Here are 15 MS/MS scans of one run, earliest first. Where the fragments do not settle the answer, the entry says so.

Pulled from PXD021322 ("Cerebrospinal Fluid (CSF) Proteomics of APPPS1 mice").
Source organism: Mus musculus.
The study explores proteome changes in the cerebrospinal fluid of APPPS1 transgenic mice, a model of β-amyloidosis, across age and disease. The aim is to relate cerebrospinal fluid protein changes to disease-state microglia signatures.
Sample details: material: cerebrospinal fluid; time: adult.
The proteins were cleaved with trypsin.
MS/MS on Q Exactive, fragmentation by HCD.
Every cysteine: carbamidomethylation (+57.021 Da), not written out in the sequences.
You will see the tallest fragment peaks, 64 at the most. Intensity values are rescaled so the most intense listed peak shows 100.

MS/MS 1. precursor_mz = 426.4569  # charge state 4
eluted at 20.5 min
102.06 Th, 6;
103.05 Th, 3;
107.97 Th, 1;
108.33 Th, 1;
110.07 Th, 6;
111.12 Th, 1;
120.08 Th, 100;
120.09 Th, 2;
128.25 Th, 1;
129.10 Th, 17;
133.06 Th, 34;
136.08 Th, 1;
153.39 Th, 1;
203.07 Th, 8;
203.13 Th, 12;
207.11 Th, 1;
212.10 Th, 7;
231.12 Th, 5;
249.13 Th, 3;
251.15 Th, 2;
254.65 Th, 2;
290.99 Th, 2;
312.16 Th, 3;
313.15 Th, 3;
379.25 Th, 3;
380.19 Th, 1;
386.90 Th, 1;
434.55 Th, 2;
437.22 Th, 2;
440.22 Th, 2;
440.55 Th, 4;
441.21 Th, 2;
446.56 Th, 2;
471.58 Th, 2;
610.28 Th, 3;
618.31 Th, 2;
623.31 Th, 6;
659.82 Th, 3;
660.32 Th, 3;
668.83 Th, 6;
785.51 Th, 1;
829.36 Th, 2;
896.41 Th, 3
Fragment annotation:
* 133.06 = y1
* 379.25 = b3
* 254.65 = b4^2+
* 623.31 = b5
* 312.16 = b5^2+
* 896.41 = b8
* 618.31 = b11^2+
* 668.83 = b12^2+
* 203.07 = y2-17
* 249.13 = b2-17
* 659.82 = b12-18^2+
* 660.32 = b12-17^2+
* 212.10 = int PN
* 251.15 = int HI
* 313.15 = int PNT
* 380.19 = int HIE
* 102.06 = immonium E
* 110.07 = immonium H
* 120.08 = immonium F
Sequence: KHIEDSGEKPNTFSN - very strong, 99%

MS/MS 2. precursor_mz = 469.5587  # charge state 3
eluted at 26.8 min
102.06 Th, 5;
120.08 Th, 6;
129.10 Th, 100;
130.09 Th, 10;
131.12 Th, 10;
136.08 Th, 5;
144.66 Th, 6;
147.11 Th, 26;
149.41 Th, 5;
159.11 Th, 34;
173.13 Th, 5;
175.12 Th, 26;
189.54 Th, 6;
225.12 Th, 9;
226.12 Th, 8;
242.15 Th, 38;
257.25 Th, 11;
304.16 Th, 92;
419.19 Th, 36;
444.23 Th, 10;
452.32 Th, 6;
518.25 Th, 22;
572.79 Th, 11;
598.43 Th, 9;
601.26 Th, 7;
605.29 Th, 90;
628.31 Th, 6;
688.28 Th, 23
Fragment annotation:
* 175.12 = y1
* 304.16 = y2
* 419.19 = y3
* 518.25 = y4
* 605.29 = y5
* 601.26 = b5
* 688.28 = b6
* 226.12 = b2-17
* 102.06 = immonium E
Sequence: NKNEDSLSVDER picked at isotope +1 - very strong, 98%

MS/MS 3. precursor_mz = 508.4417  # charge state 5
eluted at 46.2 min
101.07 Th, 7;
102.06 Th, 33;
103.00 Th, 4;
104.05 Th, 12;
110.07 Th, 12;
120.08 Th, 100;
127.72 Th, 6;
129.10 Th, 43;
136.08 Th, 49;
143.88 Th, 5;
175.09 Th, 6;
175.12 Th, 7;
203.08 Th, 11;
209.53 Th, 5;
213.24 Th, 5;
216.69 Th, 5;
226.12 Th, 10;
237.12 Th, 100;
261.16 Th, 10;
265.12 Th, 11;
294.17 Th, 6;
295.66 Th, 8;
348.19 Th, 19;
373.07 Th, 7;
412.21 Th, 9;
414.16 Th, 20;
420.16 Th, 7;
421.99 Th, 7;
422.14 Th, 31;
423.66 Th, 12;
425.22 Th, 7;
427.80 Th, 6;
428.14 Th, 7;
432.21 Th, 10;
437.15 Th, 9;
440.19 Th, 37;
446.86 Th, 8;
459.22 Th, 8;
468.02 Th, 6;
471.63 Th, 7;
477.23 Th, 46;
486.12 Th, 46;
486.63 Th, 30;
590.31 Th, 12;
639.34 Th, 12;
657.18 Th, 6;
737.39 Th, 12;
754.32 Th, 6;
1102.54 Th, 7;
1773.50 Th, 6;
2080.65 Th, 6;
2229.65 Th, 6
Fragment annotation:
* 261.16 = y2
* 348.19 = y3
* 477.23 = y4
* 590.31 = y5
* 295.66 = y5^2+
* 737.39 = y6
* 265.12 = b2
* 129.10 = y1-18
* 459.22 = y4-18
* 237.12 = a2
* 102.06 = immonium E
* 110.07 = immonium H
* 120.08 = immonium F
* 136.08 = immonium Y
Sequence: TYSEHPEKVNKDNEEFLESNK picked at isotope +1 - moderate, 80%

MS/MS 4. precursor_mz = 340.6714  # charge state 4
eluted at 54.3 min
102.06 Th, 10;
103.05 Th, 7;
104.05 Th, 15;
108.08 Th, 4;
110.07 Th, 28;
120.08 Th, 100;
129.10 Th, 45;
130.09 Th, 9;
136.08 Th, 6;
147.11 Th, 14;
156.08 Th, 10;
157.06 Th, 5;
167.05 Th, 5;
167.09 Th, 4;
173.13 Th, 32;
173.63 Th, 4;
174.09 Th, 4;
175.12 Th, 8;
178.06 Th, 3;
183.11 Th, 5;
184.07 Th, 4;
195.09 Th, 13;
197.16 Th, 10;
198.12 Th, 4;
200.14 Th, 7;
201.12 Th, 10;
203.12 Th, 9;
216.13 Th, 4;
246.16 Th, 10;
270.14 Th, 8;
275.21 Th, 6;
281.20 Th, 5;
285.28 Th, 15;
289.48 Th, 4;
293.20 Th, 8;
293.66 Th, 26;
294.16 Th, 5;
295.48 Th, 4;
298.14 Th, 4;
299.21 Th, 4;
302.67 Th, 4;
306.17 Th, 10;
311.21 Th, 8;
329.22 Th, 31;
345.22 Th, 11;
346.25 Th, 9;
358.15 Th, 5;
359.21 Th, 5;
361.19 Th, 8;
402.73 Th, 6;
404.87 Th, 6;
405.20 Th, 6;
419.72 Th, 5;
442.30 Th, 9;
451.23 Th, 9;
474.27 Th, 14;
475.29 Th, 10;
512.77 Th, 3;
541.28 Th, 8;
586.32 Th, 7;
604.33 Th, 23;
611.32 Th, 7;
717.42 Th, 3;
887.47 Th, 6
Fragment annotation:
* 175.12 = y1
* 246.16 = y2
* 345.22 = y3
* 474.27 = y4
* 611.32 = y5
* 306.17 = y5^2+
* 887.47 = y7
* 512.77 = y8^2+
* 541.28 = y9^2+
* 361.19 = y9^3+
* 404.87 = y10^3+
* 358.15 = int GHY
* 102.06 = immonium E
* 104.05 = immonium M
* 110.07 = immonium H
* 120.08 = immonium F
* 136.08 = immonium Y
* 405.20 = y10^3+ isotope
Sequence: FMGHYLHEVAR - very strong, 99%

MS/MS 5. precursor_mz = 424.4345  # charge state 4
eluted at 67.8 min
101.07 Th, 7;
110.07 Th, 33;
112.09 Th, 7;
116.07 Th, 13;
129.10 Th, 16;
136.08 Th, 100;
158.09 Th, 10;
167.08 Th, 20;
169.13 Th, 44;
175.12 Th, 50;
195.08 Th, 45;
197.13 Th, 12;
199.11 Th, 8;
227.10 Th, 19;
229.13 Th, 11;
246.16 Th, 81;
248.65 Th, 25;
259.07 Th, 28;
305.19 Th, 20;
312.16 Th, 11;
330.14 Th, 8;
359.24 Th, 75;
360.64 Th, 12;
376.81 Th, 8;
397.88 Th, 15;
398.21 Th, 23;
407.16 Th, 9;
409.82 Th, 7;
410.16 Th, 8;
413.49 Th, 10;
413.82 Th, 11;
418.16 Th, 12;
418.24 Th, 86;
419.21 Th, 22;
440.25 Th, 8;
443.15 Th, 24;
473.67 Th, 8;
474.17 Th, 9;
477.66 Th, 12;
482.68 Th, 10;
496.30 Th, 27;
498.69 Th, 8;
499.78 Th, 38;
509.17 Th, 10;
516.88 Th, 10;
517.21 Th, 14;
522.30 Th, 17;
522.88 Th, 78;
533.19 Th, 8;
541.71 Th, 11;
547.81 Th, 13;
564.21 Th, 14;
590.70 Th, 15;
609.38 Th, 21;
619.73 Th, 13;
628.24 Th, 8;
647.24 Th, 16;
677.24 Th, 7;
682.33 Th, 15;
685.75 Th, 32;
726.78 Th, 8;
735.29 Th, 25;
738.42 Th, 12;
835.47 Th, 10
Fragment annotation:
* 175.12 = y1
* 246.16 = y2
* 359.24 = y3
* 522.30 = y4
* 682.33 = y5
* 418.16 = y6^2+
* 482.68 = y7^2+
* 564.21 = y8^2+
* 628.24 = y9^2+
* 685.75 = y10^2+
* 735.29 = y11^2+
* 440.25 = b4
* 158.09 = y1-17
* 229.13 = y2-17
* 473.67 = y7-18^2+
* 474.17 = y7-17^2+
* 619.73 = y9-17^2+
* 677.24 = y10-17^2+
* 726.78 = y11-17^2+
* 498.69 = b8-17^2+
* 312.16 = int PVD
* 407.16 = int DQY
* 101.07 = immonium Q
* 112.09 = immonium R-17
* 136.08 = immonium Y
Sequence: KPVDQYEDCYLAR + a calcium ion in place of two protons (+37.947 Da) (site open) - strong, 90%

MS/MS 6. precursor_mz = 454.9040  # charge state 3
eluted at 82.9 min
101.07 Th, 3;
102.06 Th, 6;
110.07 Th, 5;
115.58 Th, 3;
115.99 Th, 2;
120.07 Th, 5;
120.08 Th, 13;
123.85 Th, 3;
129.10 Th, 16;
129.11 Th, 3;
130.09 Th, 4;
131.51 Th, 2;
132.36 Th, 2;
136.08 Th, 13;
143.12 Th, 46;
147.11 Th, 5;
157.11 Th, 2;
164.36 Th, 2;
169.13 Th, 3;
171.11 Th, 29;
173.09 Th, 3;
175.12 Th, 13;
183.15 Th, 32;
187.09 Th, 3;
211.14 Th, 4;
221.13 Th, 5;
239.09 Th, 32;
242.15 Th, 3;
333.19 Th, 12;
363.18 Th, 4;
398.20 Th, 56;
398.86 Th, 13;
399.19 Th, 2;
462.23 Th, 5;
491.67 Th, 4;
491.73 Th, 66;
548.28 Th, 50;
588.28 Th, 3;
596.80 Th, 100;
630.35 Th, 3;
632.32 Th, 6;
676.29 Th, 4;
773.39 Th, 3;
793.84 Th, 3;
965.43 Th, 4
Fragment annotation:
* 175.12 = y1
* 333.19 = y3
* 462.23 = y4
* 491.73 = y9^2+
* 548.28 = y10^2+
* 596.80 = y11^2+
* 398.20 = y11^3+
* 632.32 = y12^2+
* 171.11 = b2
* 157.11 = y1-18
* 965.43 = y9-17
* 588.28 = y11-17^2+
* 143.12 = a2
* 183.15 = int PL-28
* 211.14 = int PL
* 242.15 = int LQ
* 101.07 = immonium Q
* 102.06 = immonium E
Sequence: VAPLGAELQESAR, carrying a sodium ion in place of a proton (+21.982 Da) at an undetermined site - strong, 90%

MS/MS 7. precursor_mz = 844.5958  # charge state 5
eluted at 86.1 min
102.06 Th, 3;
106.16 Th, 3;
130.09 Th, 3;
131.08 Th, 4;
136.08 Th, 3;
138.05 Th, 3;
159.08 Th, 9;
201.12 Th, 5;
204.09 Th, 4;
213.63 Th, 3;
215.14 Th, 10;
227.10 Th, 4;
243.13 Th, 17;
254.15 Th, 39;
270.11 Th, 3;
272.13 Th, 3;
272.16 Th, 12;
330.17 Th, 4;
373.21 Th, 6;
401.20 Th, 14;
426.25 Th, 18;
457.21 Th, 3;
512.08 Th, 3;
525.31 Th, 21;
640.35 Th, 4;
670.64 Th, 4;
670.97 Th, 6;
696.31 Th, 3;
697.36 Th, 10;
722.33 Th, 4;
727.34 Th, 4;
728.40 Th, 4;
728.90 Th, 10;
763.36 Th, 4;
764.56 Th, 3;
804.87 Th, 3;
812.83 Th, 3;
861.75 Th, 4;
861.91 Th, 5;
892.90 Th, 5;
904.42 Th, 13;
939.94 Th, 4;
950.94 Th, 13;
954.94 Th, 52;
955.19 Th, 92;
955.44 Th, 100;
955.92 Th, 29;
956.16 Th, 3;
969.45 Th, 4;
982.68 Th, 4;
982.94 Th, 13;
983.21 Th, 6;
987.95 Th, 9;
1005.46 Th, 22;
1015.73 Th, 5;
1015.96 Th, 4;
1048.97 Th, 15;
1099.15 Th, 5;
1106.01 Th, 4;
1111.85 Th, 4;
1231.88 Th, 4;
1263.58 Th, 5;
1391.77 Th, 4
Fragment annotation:
* 426.25 = y4
* 213.63 = y4^2+
* 525.31 = y5
* 640.35 = y6
* 697.36 = y7
* 763.36 = y15^2+
* 1005.46 = y19^2+
* 670.64 = y19^3+
* 1048.97 = y20^2+
* 1111.85 = y32^3+
* 159.08 = b2
* 272.16 = b3
* 401.20 = b4
* 955.44 = b9
* 254.15 = b3-18
* 131.08 = a2
* 373.21 = a4
* 201.12 = int SL
* 215.14 = int TL
* 227.10 = int EP
* 243.13 = int LE
* 330.17 = int SLE
* 102.06 = immonium E
* 670.97 = y19^3+ isotope
Sequence: ASLEPEQEAGHQTEGKVDTLSPEEEARGQAESEGDVPGPR picked at isotope +2 - moderate, 70%; else ASLEPEQ[Deamidated]EAGHQTEGKVDTLSPEEEARGQAESEGDVPGPR picked at isotope +1 - very weak, 5%; else ASLEPEQEAGHQ[Deamidated]TEGKVDTLSPEEEARGQAESEGDVPGPR picked at isotope +1 - very weak, 5%
The 1 Da shift has two readings: isotope or deamidation.

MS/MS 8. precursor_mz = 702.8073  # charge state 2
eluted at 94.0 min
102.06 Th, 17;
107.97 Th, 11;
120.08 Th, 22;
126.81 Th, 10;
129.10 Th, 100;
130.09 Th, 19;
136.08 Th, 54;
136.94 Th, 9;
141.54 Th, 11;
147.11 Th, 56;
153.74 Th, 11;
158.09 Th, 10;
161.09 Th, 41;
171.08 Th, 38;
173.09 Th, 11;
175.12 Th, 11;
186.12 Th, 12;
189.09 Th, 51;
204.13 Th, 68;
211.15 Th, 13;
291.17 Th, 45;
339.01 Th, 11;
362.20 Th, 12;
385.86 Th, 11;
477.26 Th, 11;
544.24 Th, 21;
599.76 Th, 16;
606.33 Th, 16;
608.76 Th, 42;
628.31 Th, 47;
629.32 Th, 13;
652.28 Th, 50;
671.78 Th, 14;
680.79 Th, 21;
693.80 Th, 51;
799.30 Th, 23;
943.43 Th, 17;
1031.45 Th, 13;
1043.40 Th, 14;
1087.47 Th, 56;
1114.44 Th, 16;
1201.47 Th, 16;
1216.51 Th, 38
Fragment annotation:
* 147.11 = y1
* 204.13 = y2
* 291.17 = y3
* 362.20 = y4
* 606.33 = y6
* 943.43 = y8
* 1087.47 = y10
* 544.24 = y10^2+
* 1216.51 = y11
* 608.76 = y11^2+
* 652.28 = y12^2+
* 189.09 = b2
* 799.30 = b7
* 1043.40 = b9
* 1114.44 = b10
* 1201.47 = b11
* 129.10 = y1-18
* 130.09 = y1-17
* 186.12 = y2-18
* 599.76 = y11-18^2+
* 171.08 = b2-18
* 161.09 = a2
* 693.80 = p-18^2+
* 102.06 = immonium E
* 120.08 = immonium F
Sequence: TSEGSWEPFASGK plus a sodium ion in place of a proton (+21.982 Da), site not determined - strong, 90%

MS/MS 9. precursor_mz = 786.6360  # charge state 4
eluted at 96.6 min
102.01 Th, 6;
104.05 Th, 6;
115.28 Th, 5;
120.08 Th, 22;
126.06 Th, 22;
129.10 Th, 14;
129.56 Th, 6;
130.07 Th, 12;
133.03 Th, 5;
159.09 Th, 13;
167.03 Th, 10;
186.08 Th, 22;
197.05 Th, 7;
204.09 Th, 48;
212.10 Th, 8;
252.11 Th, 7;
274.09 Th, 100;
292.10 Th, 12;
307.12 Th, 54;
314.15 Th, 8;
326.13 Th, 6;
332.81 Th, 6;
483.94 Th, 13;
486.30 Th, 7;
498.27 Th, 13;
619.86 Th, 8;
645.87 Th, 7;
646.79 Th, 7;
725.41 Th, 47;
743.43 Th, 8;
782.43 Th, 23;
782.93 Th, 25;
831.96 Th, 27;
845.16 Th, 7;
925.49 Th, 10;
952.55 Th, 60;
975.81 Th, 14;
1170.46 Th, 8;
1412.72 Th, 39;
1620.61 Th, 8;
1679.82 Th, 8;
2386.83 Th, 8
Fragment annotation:
* 486.30 = y4
* 952.55 = y9
* 619.86 = y12^2+
* 725.41 = y14^2+
* 483.94 = y14^3+
* 782.43 = y15^2+
* 831.96 = y16^2+
* 314.15 = b3-18
* 498.27 = int PNTGK
* 104.05 = immonium M
* 159.09 = immonium W
* 782.93 = y15^2+ isotope
Sequence: MSLNGQRGECWCVNPNTGKPIQGAPTIR picked at isotope +2 - weak, 55%

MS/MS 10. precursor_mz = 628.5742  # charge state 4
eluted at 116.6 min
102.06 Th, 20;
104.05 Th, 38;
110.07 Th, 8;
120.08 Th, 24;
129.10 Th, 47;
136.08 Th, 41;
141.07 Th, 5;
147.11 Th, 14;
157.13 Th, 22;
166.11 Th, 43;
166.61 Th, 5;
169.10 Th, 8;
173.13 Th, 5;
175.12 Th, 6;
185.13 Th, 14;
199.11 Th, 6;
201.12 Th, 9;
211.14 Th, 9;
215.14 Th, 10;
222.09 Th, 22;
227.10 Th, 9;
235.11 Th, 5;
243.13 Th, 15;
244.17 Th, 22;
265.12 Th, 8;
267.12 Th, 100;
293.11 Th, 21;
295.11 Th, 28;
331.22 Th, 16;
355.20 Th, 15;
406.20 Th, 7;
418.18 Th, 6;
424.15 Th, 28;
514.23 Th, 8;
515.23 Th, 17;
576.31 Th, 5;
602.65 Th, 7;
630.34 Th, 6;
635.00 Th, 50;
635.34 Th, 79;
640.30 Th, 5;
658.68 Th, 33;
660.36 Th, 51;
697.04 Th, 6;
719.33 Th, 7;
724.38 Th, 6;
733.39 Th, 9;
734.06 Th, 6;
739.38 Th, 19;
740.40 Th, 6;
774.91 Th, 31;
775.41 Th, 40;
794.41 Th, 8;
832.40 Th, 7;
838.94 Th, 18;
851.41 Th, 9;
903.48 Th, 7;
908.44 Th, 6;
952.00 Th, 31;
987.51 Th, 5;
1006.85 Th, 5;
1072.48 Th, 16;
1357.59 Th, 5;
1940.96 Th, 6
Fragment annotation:
* 175.12 = y1
* 331.22 = y2
* 166.11 = y2^2+
* 576.31 = y10^2+
* 660.36 = y12^2+
* 724.38 = y13^2+
* 774.91 = y14^2+
* 838.94 = y15^2+
* 903.48 = y16^2+
* 602.65 = y16^3+
* 952.00 = y17^2+
* 635.00 = y17^3+
* 987.51 = y18^2+
* 658.68 = y18^3+
* 739.38 = y20^3+
* 295.11 = b2
* 424.15 = b3
* 243.13 = y4-18^2+
* 908.44 = y8-17
* 267.12 = a2
* 157.13 = int LA-28
* 169.10 = int AP
* 173.13 = int LS-28
* 185.13 = int LA
* 199.11 = int PE-28
* 201.12 = int LS
* 227.10 = int PE
* 235.11 = int FS
* 265.12 = int YE-28
* 293.11 = int YE
* 355.20 = int PEK
* 102.06 = immonium E
* 104.05 = immonium M
* 120.08 = immonium F
* 136.08 = immonium Y
* 635.34 = y17^3+ isotope
* 775.41 = y14^2+ isotope
Sequence: MYELAPEKTQPALLSTFSGDRR picked at isotope +1 - very strong, 99%

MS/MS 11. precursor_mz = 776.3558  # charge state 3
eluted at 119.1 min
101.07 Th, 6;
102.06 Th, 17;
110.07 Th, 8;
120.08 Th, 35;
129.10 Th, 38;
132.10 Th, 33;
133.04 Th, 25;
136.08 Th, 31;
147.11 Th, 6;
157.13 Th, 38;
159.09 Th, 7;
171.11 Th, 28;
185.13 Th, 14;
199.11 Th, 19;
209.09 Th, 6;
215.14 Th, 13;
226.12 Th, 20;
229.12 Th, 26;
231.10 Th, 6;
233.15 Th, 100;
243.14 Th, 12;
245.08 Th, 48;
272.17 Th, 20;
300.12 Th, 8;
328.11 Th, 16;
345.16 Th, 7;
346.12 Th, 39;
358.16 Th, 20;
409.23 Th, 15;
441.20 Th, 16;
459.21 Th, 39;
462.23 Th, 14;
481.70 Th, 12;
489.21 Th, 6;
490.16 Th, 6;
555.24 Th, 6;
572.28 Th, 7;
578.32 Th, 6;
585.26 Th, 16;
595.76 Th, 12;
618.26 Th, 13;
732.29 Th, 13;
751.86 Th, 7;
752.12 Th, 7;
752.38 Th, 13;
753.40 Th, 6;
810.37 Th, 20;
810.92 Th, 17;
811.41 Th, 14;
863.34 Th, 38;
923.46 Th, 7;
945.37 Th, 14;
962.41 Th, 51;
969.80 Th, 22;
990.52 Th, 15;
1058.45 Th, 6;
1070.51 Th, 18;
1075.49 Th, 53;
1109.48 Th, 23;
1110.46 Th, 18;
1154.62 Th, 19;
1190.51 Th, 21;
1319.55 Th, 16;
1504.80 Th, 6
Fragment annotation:
* 147.11 = y1
* 1109.48 = y11
* 555.24 = y11^2+
* 585.26 = b5
* 810.37 = b7
* 923.46 = b8
* 462.23 = b8^2+
* 1070.51 = b9
* 751.86 = b13^2+
* 129.10 = y1-18
* 101.07 = immonium Q
* 102.06 = immonium E
* 120.08 = immonium F
Sequence: RDPTDPQLFFPTSEGGEMSSK picked at isotope +1 - moderate, 70%

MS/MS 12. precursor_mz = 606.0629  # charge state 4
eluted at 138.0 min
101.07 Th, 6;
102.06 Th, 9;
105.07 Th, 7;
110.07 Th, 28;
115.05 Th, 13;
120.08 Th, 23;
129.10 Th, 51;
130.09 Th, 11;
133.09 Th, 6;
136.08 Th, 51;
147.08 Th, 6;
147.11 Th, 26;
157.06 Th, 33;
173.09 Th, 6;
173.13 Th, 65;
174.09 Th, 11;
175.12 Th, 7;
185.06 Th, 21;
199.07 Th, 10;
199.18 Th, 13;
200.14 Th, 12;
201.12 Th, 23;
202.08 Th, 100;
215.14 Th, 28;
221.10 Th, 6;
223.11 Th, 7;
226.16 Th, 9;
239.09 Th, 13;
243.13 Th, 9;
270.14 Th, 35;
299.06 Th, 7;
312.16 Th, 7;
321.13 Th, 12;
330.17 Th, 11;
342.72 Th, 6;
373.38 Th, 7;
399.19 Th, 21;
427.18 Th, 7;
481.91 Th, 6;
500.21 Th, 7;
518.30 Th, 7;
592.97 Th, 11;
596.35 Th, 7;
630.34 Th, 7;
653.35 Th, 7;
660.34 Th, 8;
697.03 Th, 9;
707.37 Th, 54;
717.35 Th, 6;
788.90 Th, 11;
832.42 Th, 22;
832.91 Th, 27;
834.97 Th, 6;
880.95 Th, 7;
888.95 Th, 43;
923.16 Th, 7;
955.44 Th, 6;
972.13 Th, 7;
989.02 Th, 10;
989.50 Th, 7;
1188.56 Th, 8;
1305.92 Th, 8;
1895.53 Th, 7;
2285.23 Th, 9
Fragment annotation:
* 147.11 = y1
* 596.35 = y5
* 707.37 = y12^2+
* 788.90 = y13^2+
* 832.42 = y14^2+
* 888.95 = y15^2+
* 592.97 = y15^3+
* 989.02 = y17^2+
* 202.08 = b2
* 129.10 = y1-18
* 130.09 = y1-17
* 185.06 = b2-17
* 427.18 = b4-17
* 989.50 = b9-18
* 174.09 = a2
* 173.13 = int SI-28
* 201.12 = int SI
* 215.14 = int LE-28
* 226.16 = int PK
* 243.13 = int LE
* 312.16 = int LES-18
* 330.17 = int LES
* 101.07 = immonium Q
* 102.06 = immonium E
* 110.07 = immonium H
* 120.08 = immonium F
* 136.08 = immonium Y
* 832.91 = y14^2+ isotope
Sequence: SNLESILSYPKDFACVHQALK picked at isotope +1 - strong, 90%

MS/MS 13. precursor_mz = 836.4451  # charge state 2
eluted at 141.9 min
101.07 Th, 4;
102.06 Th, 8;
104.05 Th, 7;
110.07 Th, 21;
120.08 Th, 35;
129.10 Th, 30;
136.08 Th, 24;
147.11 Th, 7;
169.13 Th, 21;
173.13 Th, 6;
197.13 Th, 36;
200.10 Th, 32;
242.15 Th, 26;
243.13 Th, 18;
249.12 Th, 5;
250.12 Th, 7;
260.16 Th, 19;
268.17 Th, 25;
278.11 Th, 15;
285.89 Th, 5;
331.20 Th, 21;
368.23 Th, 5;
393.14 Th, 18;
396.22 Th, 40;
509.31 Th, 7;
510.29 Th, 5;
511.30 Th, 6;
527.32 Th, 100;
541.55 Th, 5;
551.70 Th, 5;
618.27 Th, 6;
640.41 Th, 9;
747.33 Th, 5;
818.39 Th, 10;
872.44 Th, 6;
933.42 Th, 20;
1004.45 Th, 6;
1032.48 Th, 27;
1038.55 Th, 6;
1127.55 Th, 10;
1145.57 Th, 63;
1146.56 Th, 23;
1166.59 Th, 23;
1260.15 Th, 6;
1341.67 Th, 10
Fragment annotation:
* 260.16 = y2
* 331.20 = y3
* 527.32 = y5
* 640.41 = y6
* 618.27 = b6
* 818.39 = b8
* 933.42 = b9
* 1032.48 = b10
* 1145.57 = b11
* 242.15 = y2-18
* 243.13 = y2-17
* 510.29 = y5-17
* 1127.55 = b11-18
* 169.13 = int PV-28
* 197.13 = int PV
* 200.10 = int AQ
* 268.17 = int PVA
* 396.22 = int PVAQ
* 101.07 = immonium Q
* 102.06 = immonium E
Sequence: SGESKESLDVIPVAQL - strong, 90%

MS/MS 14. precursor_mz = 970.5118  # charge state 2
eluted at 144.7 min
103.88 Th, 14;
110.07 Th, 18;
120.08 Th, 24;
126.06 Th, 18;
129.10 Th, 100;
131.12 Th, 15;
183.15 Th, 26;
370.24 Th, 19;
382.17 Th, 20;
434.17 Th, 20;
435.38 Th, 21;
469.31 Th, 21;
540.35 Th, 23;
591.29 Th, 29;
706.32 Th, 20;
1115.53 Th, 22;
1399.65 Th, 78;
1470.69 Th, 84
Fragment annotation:
* 591.29 = y5
* 706.32 = y6
* 1399.65 = y12
* 1470.69 = y13
* 370.24 = b3
* 469.31 = b4
* 540.35 = b5
* 120.08 = immonium F
Sequence: KQLVAGVNYFLDVEMGR picked at isotope +1 - strong, 90%

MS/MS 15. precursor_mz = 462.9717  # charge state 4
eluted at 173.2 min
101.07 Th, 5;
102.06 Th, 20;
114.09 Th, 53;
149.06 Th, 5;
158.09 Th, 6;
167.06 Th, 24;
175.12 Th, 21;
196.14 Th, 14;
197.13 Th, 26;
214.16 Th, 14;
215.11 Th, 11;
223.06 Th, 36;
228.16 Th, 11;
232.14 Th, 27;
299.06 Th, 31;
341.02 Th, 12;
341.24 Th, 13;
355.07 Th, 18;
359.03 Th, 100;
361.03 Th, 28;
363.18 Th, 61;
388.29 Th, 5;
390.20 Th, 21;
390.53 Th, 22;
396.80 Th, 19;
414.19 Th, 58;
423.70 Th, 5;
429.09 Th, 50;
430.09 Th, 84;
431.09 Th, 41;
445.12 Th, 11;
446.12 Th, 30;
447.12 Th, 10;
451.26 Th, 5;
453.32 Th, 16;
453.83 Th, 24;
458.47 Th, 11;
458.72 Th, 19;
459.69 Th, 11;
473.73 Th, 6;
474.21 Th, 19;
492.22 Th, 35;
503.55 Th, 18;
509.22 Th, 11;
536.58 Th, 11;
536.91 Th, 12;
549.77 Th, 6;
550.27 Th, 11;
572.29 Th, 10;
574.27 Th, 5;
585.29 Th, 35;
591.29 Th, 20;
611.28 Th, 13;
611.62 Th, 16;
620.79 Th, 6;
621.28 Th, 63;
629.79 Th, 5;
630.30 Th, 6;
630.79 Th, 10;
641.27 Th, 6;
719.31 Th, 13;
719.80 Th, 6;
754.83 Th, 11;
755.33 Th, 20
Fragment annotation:
* 175.12 = y1
* 232.14 = y2
* 363.18 = y3
* 492.22 = y4
* 591.29 = y5
* 641.27 = y10^2+
* 719.31 = y12^2+
* 754.83 = y13^2+
* 158.09 = y1-17
* 215.11 = y2-17
* 474.21 = y4-18
* 574.27 = y5-17
* 451.26 = b5-18
* 101.07 = a1
* 214.16 = a2
* 458.47 = p-18^4+
* 102.06 = immonium E
* 458.72 = p-18^4+ isotope
* 755.33 = y13^2+ isotope
Sequence: QLVAGVNYFLDVEMGR plus a calcium ion in place of two protons (+37.947 Da), site not determined - strong, 90%